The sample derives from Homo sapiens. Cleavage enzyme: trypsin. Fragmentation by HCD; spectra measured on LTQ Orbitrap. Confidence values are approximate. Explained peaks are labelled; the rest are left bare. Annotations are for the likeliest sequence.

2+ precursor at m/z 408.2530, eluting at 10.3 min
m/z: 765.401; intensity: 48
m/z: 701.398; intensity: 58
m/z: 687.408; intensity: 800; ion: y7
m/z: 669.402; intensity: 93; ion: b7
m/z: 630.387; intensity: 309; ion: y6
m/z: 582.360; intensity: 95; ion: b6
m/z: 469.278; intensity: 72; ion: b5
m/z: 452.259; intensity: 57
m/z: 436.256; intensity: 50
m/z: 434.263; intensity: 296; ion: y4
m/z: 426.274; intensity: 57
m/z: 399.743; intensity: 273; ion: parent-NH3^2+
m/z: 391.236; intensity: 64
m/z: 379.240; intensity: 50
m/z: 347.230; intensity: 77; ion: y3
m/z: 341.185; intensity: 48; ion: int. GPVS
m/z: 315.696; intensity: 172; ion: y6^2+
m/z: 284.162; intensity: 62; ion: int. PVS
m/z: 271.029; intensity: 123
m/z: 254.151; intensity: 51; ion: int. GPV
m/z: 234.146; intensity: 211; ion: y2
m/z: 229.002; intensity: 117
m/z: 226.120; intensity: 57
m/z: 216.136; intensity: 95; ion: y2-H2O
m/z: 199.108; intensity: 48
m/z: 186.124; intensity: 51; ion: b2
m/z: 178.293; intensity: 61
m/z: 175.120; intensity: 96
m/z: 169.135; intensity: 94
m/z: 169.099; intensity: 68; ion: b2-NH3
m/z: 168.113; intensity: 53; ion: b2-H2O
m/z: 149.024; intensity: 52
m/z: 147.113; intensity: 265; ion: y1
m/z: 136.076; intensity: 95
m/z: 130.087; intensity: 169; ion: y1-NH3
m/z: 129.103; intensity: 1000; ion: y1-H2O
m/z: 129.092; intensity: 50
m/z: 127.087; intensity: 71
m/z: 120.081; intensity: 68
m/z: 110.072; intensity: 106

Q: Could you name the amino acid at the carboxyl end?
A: K, that is, lysine.

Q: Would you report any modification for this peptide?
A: The answer is no.

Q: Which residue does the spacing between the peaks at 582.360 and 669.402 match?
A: Between the peaks lies a gap of 87.042, matching serine (S), for which the residue mass is 87.032.

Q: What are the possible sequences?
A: KGPVSLSK
Certainty: 99%

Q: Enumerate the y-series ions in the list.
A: y1, y2, y3, y4, y6 and y7.

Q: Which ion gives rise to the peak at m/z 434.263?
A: The ion at m/z 434.263 is y4, corresponding to the last 4 residues (SLSK), charge 1+.

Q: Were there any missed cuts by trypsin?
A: 1 altogether: after K1.